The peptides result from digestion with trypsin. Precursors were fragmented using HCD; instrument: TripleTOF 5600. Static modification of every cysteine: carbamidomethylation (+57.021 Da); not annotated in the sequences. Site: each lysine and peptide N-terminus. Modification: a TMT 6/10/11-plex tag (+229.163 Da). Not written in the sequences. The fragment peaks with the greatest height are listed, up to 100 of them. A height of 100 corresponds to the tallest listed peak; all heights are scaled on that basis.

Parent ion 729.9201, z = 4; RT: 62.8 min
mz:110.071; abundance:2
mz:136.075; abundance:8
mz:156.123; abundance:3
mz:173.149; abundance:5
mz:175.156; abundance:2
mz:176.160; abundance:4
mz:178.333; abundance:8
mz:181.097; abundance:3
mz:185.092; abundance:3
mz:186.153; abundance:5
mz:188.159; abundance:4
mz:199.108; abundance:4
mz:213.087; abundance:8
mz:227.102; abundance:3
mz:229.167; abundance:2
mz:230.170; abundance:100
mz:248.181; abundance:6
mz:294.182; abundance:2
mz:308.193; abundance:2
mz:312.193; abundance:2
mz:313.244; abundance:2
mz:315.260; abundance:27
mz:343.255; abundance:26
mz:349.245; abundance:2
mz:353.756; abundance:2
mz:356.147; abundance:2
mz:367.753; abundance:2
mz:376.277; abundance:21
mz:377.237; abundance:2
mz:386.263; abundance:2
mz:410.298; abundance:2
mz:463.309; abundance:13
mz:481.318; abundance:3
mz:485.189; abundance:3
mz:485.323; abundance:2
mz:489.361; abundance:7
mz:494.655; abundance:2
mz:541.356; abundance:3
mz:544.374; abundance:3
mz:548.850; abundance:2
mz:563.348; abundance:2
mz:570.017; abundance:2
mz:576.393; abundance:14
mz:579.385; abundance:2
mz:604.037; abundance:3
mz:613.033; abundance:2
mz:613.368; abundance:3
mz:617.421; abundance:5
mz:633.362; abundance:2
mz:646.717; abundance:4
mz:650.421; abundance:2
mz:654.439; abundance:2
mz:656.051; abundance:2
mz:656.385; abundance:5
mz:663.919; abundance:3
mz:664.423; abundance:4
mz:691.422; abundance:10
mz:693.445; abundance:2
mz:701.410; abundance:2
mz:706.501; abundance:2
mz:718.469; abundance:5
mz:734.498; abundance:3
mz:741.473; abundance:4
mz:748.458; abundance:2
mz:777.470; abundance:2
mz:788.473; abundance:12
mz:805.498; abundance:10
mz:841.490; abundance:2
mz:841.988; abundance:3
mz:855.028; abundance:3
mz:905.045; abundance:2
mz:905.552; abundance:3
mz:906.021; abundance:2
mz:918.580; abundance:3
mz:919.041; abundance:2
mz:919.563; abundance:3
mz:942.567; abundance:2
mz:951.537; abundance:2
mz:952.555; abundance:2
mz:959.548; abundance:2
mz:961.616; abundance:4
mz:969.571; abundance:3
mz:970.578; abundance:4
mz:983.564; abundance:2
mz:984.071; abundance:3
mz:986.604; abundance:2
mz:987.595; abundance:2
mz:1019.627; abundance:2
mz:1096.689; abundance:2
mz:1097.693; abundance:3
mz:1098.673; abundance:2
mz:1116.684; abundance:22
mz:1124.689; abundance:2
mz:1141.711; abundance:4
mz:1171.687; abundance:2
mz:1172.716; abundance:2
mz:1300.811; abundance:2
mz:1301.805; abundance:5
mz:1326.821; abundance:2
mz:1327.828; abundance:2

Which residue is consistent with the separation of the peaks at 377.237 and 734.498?
The residue matching the gap of 357.261 is lysine (K) with a TMT 6/10/11-plex tag, residue mass 357.258.

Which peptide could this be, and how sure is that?
FKLNYKPEEEYPDLSK
Confidence: secure, 99%
Also possible: -

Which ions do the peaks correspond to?
376.277 (y(1)), 463.309 (y(2)), 576.393 (y(3)), 691.422 (y(4)), 788.473 (y(5)), 951.537 (y(6)), 377.237 (b(1)), 734.498 (b(2)), 367.753 (b(2)²⁺), 961.616 (b(4)), 481.318 (b(4)²⁺), 1124.689 (b(5)), 741.473 (b(6)²⁺), 494.655 (b(6)³⁺), 570.017 (b(8)³⁺), 919.041 (b(9)²⁺), 613.033 (b(9)³⁺), 983.564 (b(10)²⁺), 656.051 (b(10)³⁺), 349.245 (a(1)), 706.501 (a(2)), 1096.689 (a(5)), 356.147 (internal PEE), 485.189 (internal PEEE), 748.458 (internal KLNY), 136.075 (imm(Y)), 230.170 (cleaved tag), 613.368 (b(9)³⁺ isotope), 984.071 (b(10)²⁺ isotope), 1097.693 (a(5) isotope)

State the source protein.
Creatine kinase M-type (CKM, P06732), residues 10 to 25.

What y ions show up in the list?
y1, y2, y3, y4, y5 and y6.